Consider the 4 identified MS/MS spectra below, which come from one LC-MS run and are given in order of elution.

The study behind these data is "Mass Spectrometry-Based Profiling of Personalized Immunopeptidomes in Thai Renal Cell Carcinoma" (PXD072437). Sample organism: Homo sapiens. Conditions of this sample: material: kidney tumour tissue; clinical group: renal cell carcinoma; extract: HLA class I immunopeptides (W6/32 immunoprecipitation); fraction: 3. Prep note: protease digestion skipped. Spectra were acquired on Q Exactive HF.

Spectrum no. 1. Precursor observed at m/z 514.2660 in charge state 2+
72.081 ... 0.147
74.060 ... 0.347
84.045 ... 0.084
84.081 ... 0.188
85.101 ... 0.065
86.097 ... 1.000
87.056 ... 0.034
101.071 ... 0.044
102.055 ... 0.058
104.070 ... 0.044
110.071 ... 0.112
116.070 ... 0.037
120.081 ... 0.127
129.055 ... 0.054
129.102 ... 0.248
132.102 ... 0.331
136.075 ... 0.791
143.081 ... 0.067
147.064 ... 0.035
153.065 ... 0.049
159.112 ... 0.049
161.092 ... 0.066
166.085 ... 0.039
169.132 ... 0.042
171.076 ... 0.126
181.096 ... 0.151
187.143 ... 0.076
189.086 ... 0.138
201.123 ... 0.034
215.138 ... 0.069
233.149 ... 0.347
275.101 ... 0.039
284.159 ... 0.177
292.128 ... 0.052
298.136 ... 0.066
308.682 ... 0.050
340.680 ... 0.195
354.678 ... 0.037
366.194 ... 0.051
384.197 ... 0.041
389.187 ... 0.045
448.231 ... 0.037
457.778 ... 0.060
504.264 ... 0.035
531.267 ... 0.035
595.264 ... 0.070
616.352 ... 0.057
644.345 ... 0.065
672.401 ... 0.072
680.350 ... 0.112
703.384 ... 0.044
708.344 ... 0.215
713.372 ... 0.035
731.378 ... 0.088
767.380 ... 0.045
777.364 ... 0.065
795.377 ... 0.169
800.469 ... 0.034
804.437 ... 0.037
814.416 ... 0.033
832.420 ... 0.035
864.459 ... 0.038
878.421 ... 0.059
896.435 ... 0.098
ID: YQRM[Oxidation]LSTL
Confidence: 99%
Molecular formula: C44H74N12O14S
Protein: THO complex subunit 7 (THOC7, Q6I9Y2)
Residues: 50-57
Neutral mass: 1026.517 Da
Fragment matches:
72.081 ... 0.147 [?]
74.060 ... 0.347 [T immonium]
84.045 ... 0.084 [Q-NH3 immonium]
84.081 ... 0.188 [?]
85.101 ... 0.065 [?]
86.097 ... 1.000 [L/I immonium]
87.056 ... 0.034 [?]
101.071 ... 0.044 [Q immonium]
102.055 ... 0.058 [?]
104.070 ... 0.044 [?]
110.071 ... 0.112 [?]
116.070 ... 0.037 [?]
120.081 ... 0.127 [?]
129.055 ... 0.054 [?]
129.102 ... 0.248 [?]
132.102 ... 0.331 [y1]
136.075 ... 0.791 [Y immonium]
143.081 ... 0.067 [?]
147.064 ... 0.035 [?]
153.065 ... 0.049 [?]
159.112 ... 0.049 [?]
161.092 ... 0.066 [internal ST-CO]
166.085 ... 0.039 [?]
169.132 ... 0.042 [?]
171.076 ... 0.126 [internal ST-H2O]
181.096 ... 0.151 [?]
187.143 ... 0.076 [?]
189.086 ... 0.138 [internal ST]
201.123 ... 0.034 [internal LS]
215.138 ... 0.069 [y2-H2O]
233.149 ... 0.347 [y2]
275.101 ... 0.039 [b2-NH3]
284.159 ... 0.177 [?]
292.128 ... 0.052 [b2]
298.136 ... 0.066 [b4²⁺]
308.682 ... 0.050 [?]
340.680 ... 0.195 [?]
354.678 ... 0.037 [b5²⁺]
366.194 ... 0.051 [?]
384.197 ... 0.041 [?]
389.187 ... 0.045 [b6-H2O²⁺]
448.231 ... 0.037 [b3]
457.778 ... 0.060 [?]
504.264 ... 0.035 [internal RM[Oxidation]LS]
531.267 ... 0.035 [b4-CH4SO]
595.264 ... 0.070 [b4]
616.352 ... 0.057 [?]
644.345 ... 0.065 [b5-CH4SO]
672.401 ... 0.072 [y6-CH4SO]
680.350 ... 0.112 [a5]
703.384 ... 0.044 [?]
708.344 ... 0.215 [b5]
713.372 ... 0.035 [?]
731.378 ... 0.088 [b6-CH4SO]
767.380 ... 0.045 [a6]
777.364 ... 0.065 [b6-H2O]
795.377 ... 0.169 [b6]
800.469 ... 0.034 [y7-CH4SO]
804.437 ... 0.037 [?]
814.416 ... 0.033 [?]
832.420 ... 0.035 [b7-CH4SO]
864.459 ... 0.038 [y7]
878.421 ... 0.059 [b7-H2O]
896.435 ... 0.098 [b7]

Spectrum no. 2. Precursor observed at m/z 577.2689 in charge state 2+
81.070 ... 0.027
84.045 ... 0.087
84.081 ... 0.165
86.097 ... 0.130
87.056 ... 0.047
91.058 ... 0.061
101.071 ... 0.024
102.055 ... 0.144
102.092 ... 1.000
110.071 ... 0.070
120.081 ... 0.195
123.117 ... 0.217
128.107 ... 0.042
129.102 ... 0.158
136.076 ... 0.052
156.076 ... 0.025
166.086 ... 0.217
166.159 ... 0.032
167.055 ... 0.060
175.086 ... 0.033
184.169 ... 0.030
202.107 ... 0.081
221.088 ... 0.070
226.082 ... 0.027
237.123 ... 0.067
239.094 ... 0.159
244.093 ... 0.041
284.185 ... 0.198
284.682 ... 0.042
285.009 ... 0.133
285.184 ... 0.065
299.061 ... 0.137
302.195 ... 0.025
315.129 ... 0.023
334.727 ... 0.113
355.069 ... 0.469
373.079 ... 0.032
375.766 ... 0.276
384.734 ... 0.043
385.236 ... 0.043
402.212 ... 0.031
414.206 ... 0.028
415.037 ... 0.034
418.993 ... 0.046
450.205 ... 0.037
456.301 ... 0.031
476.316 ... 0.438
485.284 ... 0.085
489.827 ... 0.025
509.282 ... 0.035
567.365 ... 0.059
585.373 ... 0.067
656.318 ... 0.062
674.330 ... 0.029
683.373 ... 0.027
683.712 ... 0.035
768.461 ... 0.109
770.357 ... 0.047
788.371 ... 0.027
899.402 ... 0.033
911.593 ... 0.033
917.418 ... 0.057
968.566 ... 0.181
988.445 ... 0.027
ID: EQRLM[Oxidation]NEAF
Confidence: 99%
Molecular formula: C48H76N14O17S
Protein: Archaemetzincin-2 (AMZ2, Q86W34)
Residues: 33-41
Neutral mass: 1152.523 Da
Fragment matches:
81.070 ... 0.027 [?]
84.045 ... 0.087 [E-H2O immonium]
84.081 ... 0.165 [?]
86.097 ... 0.130 [L/I immonium]
87.056 ... 0.047 [N immonium]
91.058 ... 0.061 [?]
101.071 ... 0.024 [Q immonium]
102.055 ... 0.144 [a1]
102.092 ... 1.000 [?]
110.071 ... 0.070 [?]
120.081 ... 0.195 [F immonium]
123.117 ... 0.217 [?]
128.107 ... 0.042 [?]
129.102 ... 0.158 [?]
136.076 ... 0.052 [?]
156.076 ... 0.025 [?]
166.086 ... 0.217 [y1]
166.159 ... 0.032 [?]
167.055 ... 0.060 [?]
175.086 ... 0.033 [?]
184.169 ... 0.030 [?]
202.107 ... 0.081 [?]
221.088 ... 0.070 [?]
226.082 ... 0.027 [?]
237.123 ... 0.067 [y2]
239.094 ... 0.159 [?]
244.093 ... 0.041 [?]
284.185 ... 0.198 [?]
284.682 ... 0.042 [?]
285.009 ... 0.133 [?]
285.184 ... 0.065 [?]
299.061 ... 0.137 [?]
302.195 ... 0.025 [?]
315.129 ... 0.023 [?]
334.727 ... 0.113 [?]
355.069 ... 0.469 [?]
373.079 ... 0.032 [?]
375.766 ... 0.276 [?]
384.734 ... 0.043 [?]
385.236 ... 0.043 [?]
402.212 ... 0.031 [?]
414.206 ... 0.028 [b3]
415.037 ... 0.034 [?]
418.993 ... 0.046 [?]
450.205 ... 0.037 [b7-H2O²⁺]
456.301 ... 0.031 [?]
476.316 ... 0.438 [?]
485.284 ... 0.085 [?]
489.827 ... 0.025 [?]
509.282 ... 0.035 [b4-H2O]
567.365 ... 0.059 [?]
585.373 ... 0.067 [?]
656.318 ... 0.062 [b5-H2O]
674.330 ... 0.029 [b5]
683.373 ... 0.027 [?]
683.712 ... 0.035 [?]
768.461 ... 0.109 [?]
770.357 ... 0.047 [b6-H2O]
788.371 ... 0.027 [b6]
899.402 ... 0.033 [b7-H2O]
911.593 ... 0.033 [?]
917.418 ... 0.057 [b7]
968.566 ... 0.181 [?]
988.445 ... 0.027 [b8]

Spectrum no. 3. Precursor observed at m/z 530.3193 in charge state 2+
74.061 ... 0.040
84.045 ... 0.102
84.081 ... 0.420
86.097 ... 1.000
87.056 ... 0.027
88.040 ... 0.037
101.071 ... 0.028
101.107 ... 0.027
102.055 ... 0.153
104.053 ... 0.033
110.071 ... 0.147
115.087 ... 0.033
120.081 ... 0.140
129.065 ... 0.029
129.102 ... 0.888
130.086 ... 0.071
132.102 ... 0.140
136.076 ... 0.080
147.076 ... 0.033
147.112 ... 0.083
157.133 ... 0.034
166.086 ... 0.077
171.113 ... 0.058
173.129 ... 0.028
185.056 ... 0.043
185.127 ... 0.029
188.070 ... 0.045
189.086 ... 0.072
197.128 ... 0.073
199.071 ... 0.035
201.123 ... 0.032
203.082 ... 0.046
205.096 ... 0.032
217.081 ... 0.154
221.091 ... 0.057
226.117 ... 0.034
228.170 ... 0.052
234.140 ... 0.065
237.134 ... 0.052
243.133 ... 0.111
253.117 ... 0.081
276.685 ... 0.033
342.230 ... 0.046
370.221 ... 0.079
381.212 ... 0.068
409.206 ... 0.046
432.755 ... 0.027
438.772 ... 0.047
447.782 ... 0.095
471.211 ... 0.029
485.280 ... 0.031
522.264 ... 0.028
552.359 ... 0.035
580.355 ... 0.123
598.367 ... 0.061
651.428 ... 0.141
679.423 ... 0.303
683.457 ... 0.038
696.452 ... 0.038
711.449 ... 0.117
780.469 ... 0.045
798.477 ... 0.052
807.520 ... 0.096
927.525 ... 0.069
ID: RVNPLVKSF
Confidence: 90%
Molecular formula: C49H82N14O12
Protein: FERM domain-containing protein 3 (FRMD3, A2A2Y4)
Residues: 520-528
Neutral mass: 1058.624 Da
Fragment matches:
74.061 ... 0.040 [?]
84.045 ... 0.102 [?]
84.081 ... 0.420 [K-NH3 immonium]
86.097 ... 1.000 [L/I immonium]
87.056 ... 0.027 [N immonium]
88.040 ... 0.037 [?]
101.071 ... 0.028 [?]
101.107 ... 0.027 [K immonium]
102.055 ... 0.153 [?]
104.053 ... 0.033 [?]
110.071 ... 0.147 [?]
115.087 ... 0.033 [?]
120.081 ... 0.140 [F immonium]
129.065 ... 0.029 [?]
129.102 ... 0.888 [?]
130.086 ... 0.071 [?]
132.102 ... 0.140 [?]
136.076 ... 0.080 [?]
147.076 ... 0.033 [?]
147.112 ... 0.083 [?]
157.133 ... 0.034 [?]
166.086 ... 0.077 [y1]
171.113 ... 0.058 [?]
173.129 ... 0.028 [?]
185.056 ... 0.043 [?]
185.127 ... 0.029 [?]
188.070 ... 0.045 [?]
189.086 ... 0.072 [?]
197.128 ... 0.073 [?]
199.071 ... 0.035 [?]
201.123 ... 0.032 [?]
203.082 ... 0.046 [?]
205.096 ... 0.032 [?]
217.081 ... 0.154 [?]
221.091 ... 0.057 [?]
226.117 ... 0.034 [?]
228.170 ... 0.052 [?]
234.140 ... 0.065 [b4²⁺]
237.134 ... 0.052 [?]
243.133 ... 0.111 [?]
253.117 ... 0.081 [y2]
276.685 ... 0.033 [?]
342.230 ... 0.046 [?]
370.221 ... 0.079 [b3]
381.212 ... 0.068 [y3]
409.206 ... 0.046 [?]
432.755 ... 0.027 [?]
438.772 ... 0.047 [b8-H2O²⁺]
447.782 ... 0.095 [b8²⁺]
471.211 ... 0.029 [?]
485.280 ... 0.031 [?]
522.264 ... 0.028 [?]
552.359 ... 0.035 [a5]
580.355 ... 0.123 [b5]
598.367 ... 0.061 [?]
651.428 ... 0.141 [a6]
679.423 ... 0.303 [b6]
683.457 ... 0.038 [?]
696.452 ... 0.038 [?]
711.449 ... 0.117 [?]
780.469 ... 0.045 [?]
798.477 ... 0.052 [?]
807.520 ... 0.096 [b7]
927.525 ... 0.069 [?]

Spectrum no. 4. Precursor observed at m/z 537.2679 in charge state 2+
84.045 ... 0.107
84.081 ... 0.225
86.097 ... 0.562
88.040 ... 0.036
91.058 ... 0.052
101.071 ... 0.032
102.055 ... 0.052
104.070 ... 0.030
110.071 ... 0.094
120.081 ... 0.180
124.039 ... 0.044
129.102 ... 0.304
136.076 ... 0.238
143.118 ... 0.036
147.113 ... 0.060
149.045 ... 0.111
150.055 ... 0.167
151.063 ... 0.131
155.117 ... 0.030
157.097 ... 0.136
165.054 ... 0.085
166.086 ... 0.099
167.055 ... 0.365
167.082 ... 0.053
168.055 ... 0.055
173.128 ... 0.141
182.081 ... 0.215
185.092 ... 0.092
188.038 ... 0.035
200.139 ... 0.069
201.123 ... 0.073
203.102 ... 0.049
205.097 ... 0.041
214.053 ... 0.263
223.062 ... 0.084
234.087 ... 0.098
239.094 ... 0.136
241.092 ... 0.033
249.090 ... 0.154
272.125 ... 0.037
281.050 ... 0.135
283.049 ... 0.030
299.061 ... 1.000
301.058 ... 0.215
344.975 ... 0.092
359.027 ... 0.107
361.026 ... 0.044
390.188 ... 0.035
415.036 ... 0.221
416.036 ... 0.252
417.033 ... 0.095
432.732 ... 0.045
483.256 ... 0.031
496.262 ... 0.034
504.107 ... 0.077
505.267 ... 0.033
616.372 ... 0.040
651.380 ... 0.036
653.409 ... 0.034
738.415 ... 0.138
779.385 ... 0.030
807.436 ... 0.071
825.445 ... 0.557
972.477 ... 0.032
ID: TM[Oxidation]SSLRSLY
Confidence: 99%
Molecular formula: C45H76N12O16S
Protein: F-box/LRR-repeat protein 16 (FBXL16, Q8N461)
Residues: 395-403
Neutral mass: 1072.521 Da
Fragment matches:
84.045 ... 0.107 [?]
84.081 ... 0.225 [?]
86.097 ... 0.562 [L/I immonium]
88.040 ... 0.036 [?]
91.058 ... 0.052 [?]
101.071 ... 0.032 [?]
102.055 ... 0.052 [?]
104.070 ... 0.030 [?]
110.071 ... 0.094 [?]
120.081 ... 0.180 [?]
124.039 ... 0.044 [?]
129.102 ... 0.304 [?]
136.076 ... 0.238 [Y immonium]
143.118 ... 0.036 [?]
147.113 ... 0.060 [?]
149.045 ... 0.111 [?]
150.055 ... 0.167 [?]
151.063 ... 0.131 [?]
155.117 ... 0.030 [?]
157.097 ... 0.136 [?]
165.054 ... 0.085 [?]
166.086 ... 0.099 [?]
167.055 ... 0.365 [?]
167.082 ... 0.053 [?]
168.055 ... 0.055 [?]
173.128 ... 0.141 [?]
182.081 ... 0.215 [y1]
185.092 ... 0.092 [b2-CH4SO]
188.038 ... 0.035 [?]
200.139 ... 0.069 [?]
201.123 ... 0.073 [?]
203.102 ... 0.049 [?]
205.097 ... 0.041 [?]
214.053 ... 0.263 [?]
223.062 ... 0.084 [?]
234.087 ... 0.098 [?]
239.094 ... 0.136 [?]
241.092 ... 0.033 [?]
249.090 ... 0.154 [b2]
272.125 ... 0.037 [b3-CH4SO]
281.050 ... 0.135 [?]
283.049 ... 0.030 [?]
299.061 ... 1.000 [?]
301.058 ... 0.215 [?]
344.975 ... 0.092 [?]
359.027 ... 0.107 [?]
361.026 ... 0.044 [?]
390.188 ... 0.035 [b7²⁺]
415.036 ... 0.221 [?]
416.036 ... 0.252 [?]
417.033 ... 0.095 [?]
432.732 ... 0.045 [?]
483.256 ... 0.031 [?]
496.262 ... 0.034 [?]
504.107 ... 0.077 [?]
505.267 ... 0.033 [parent-CH4SO²⁺]
616.372 ... 0.040 [?]
651.380 ... 0.036 [y5]
653.409 ... 0.034 [?]
738.415 ... 0.138 [y6]
779.385 ... 0.030 [?]
807.436 ... 0.071 [y7-H2O]
825.445 ... 0.557 [y7]
972.477 ... 0.032 [y8]